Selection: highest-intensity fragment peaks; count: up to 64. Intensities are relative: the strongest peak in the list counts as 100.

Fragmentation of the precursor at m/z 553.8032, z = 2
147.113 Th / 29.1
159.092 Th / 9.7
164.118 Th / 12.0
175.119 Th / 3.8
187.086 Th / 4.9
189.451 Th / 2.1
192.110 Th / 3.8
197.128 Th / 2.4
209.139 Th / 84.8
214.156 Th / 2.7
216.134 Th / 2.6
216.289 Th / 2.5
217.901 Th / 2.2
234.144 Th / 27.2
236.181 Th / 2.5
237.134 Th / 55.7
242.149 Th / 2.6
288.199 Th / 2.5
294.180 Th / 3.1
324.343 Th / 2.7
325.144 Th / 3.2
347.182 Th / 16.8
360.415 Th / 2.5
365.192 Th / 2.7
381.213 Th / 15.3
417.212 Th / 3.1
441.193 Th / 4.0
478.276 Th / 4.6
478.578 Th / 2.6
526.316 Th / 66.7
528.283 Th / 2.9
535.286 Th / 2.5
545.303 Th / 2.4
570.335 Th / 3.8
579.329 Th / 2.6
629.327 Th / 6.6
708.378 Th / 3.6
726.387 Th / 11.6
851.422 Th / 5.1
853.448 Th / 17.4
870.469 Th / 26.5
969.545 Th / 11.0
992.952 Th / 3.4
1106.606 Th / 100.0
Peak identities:
y1	147.11
y2	234.14
y3	381.21
y4	528.28
y5	629.33
y7	870.47
y8	969.55
b2	237.13
b3	365.19
b4	478.28
b5	579.33
b6	726.39
y2-H2O	216.13
y7-NH3	853.45
b3-H2O	347.18
b6-H2O	708.38
a2	209.14
int. QI-CO	214.16
int. QI	242.15
Interpretation: HVQITFFSK, probability 99%
Formula: C53H79N13O13 | Calculated monoisotopic mass: 1105.5920 Da | Precursor error: -0.2 ppm | Share of listed intensity explained: 56% | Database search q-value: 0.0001 | From protein: Ribosome biogenesis protein WDR12 homolog (wdr-12, P91343) | Location: 20-28 | Precursor neutral mass: 1105.592 Da

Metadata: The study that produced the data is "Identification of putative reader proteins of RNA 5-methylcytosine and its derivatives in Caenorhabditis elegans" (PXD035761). Sample: Caenorhabditis elegans. Recorded for this sample: material: whole worm lysate, RNA bait pulldown; time: gravid adult; medium: NGM plates with E. coli HB101. The peptides result from digestion with trypsin. Run on Q Exactive. Where isotope peaks gave a fragment's charge, it was converted to its singly charged m/z.